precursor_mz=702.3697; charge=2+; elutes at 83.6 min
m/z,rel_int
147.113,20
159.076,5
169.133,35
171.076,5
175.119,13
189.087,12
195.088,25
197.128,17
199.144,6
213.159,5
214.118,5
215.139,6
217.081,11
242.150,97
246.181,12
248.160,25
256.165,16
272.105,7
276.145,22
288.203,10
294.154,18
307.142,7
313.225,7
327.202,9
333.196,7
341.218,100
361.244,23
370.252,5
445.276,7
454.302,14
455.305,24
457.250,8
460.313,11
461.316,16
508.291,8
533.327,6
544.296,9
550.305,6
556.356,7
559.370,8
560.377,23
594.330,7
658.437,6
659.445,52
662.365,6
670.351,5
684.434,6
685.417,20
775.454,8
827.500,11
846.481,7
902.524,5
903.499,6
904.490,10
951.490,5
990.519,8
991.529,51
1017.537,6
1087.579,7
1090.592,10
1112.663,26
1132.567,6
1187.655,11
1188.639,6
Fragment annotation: y1 (147.113) | y2 (246.181) | y5 (533.327) | y6 (662.365) | y7 (775.454) | y8 (904.490) | y9 (991.529) | y10 (1090.592) | y11 (1187.655) | y11^2 (594.330) | b2 (217.081) | a2 (189.087)
Proposed sequence: SEPVSEIETSVVK - 0.99
Modified residues: none; Calculated monoisotopic mass: 1402.7191 Da; Precursor error: +4.1 ppm; Intensity explained: 17%; Bonds covered: 9 of 12; Organism: Homo sapiens; Observed mass: 1402.725 Da; Order taken from the database: S1-E2, T9-V11

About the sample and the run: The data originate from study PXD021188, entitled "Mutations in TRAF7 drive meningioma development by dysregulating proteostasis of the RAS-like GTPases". organism=Homo sapiens. The study asks how loss of the E3 ubiquitin ligase TRAF7, mutated in meningioma, rewires the proteome of primary meningeal cells. These shotgun proteome runs likely compare TRAF7 knockdown (shTRAF7) with GFP control knockdown (shGFP), in triplicate. Sample conditions: material: primary meningeal cells; extract: tryptic digest, total proteome. The protein sample was treated with trypsin for digestion. The instrument was Q Exactive HF.